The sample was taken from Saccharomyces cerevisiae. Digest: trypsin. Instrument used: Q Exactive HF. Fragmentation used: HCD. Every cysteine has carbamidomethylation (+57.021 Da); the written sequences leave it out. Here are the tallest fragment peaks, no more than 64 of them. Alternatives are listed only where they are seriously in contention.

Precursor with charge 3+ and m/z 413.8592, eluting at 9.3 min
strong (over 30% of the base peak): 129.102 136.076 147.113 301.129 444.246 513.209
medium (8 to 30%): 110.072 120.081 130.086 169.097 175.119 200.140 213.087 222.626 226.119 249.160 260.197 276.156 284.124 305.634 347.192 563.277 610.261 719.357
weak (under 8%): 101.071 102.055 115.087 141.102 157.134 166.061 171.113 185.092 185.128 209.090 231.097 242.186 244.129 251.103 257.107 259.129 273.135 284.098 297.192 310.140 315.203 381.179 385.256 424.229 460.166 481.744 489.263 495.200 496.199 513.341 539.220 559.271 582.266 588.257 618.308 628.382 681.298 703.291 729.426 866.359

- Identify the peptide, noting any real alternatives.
  YHPDPADPAKE
Probability correct: 0.99
Runners-up: none

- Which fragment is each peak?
  136.08 imm. Y | 301.13 b2 | 513.21 b4 | 444.25 y4 | 276.16 y2 | 110.07 imm. H | 222.63 y4^2 | 610.26 b5 | 284.12 int(DPA) | 347.19 y3 | 305.63 b5^2 | 297.19 int(PAK) | 102.06 imm. E | 381.18 int(PDPA) | 559.27 y5 | 273.14 a2 | 310.14 int(PDP) | 257.11 b4^2 | 681.30 b6 | 259.13 y2-NH3 | 582.27 a5 | 495.20 b4-H2O